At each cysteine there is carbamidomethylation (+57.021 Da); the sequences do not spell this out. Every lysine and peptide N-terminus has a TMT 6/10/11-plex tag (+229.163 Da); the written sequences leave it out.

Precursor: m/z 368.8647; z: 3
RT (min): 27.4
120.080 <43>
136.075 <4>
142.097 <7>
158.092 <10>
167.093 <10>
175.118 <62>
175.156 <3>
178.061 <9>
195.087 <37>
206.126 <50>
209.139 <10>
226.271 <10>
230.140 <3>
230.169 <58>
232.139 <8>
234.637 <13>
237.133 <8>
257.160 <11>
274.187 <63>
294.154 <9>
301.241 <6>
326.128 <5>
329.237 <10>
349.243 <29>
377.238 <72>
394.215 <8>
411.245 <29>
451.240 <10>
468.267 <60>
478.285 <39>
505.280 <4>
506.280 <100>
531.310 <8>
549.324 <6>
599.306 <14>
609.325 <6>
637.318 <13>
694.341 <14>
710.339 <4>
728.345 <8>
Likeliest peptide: FEMGHVR
Est. probability: 0.99
Modifications: only the fixed ones; Elemental formula: C46[13C]4H78N13[15N]O12S; Protein: Procollagen-lysine,2-oxoglutarate 5-dioxygenase 1 (PLOD1, Q02809); Taxon: Homo sapiens; Observed mass: 1103.572 Da; Residues the ladder does not order: none
Annotation: 175.118 y1, 274.187 y2, 411.245 y3, 206.126 y3++, 468.267 y4, 234.637 y4++, 599.306 y5, 728.345 y6, 377.238 b1, 506.280 b2, 637.318 b3, 694.341 b4, 158.092 y1-NH3, 257.160 y2-NH3, 394.215 y3-NH3, 451.240 y4-NH3, 710.339 y6-H2O, 349.243 a1, 478.285 a2, 609.325 a3, 167.093 int. GH-CO, 195.087 int. GH, 209.139 int. HV-CO, 237.133 int. HV, 294.154 int. GHV, 326.128 int. MGH, 120.080 immonium F, 230.169 intact tag

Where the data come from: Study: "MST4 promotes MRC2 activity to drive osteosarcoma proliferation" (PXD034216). Species: Homo sapiens. Sample details: strain: SaOS-2; material: osteosarcoma cells; tmt mix: MST4 overexpression and empty vector control, three replicates each. Protease for the digest: trypsin. MS/MS on Orbitrap Fusion, fragmentation by HCD.